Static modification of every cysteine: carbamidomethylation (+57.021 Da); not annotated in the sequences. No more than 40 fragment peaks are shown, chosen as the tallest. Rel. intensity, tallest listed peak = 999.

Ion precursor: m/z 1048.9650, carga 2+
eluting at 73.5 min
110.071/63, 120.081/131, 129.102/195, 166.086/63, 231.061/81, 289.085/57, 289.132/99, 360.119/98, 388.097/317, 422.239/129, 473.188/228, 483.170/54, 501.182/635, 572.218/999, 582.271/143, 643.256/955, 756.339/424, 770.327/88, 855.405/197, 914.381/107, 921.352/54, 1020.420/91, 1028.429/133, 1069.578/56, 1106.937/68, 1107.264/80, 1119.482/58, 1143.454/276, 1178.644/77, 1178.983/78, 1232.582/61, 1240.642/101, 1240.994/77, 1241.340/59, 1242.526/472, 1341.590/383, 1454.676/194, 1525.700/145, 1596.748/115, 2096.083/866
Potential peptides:
1) [Acetyl]-DDDIAALVVDNGSGMCKAGF (0.99)
Mods: acetylation on the N-terminus; Matched intensity: 75%; Cleavages seen: 13 of 19; Protein match: Actin, cytoplasmic 1 (ACTB, P60709); Protein positions: 2-21; Order not shown by the fragments: D1-D3, G12-S13, G14-M15, K17-G19
Peak annotations: y1+ (166.086), y4+ (422.239), y5+ (582.271), y7+ (770.327), y9+ (914.381), y10+ (1028.429), y11+ (1143.454), y12+ (1242.526), y13+ (1341.590), y14+ (1454.676), y15+ (1525.700), y16+ (1596.748), b3+ (388.097), b4+ (501.182), b5+ (572.218), b6+ (643.256), b7+ (756.339), b8+ (855.405), b4-H2O+ (483.170), a4+ (473.188), DD internal (231.061), CK internal (289.132), imm F (120.081)

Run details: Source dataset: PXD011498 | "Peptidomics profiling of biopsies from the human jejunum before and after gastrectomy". organism=Homo sapiens. The study asks whether the peptide hormone content of the human jejunum changes after total gastrectomy, which could explain the raised plasma GLP-1 and PYY seen after surgery. Jejunal biopsies taken at surgery were compared with endoscopic biopsies from the same site after surgery, using intact-peptide LC-MS/MS. The sample: material: jejunum biopsy tissue; extract: peptides, guanidine HCl homogenate, acetonitrile precipitation, HLB solid phase extraction, reduced and alkylated. A protease was not used on the sample before the peptides were measured. Note that the instrument was Q Exactive.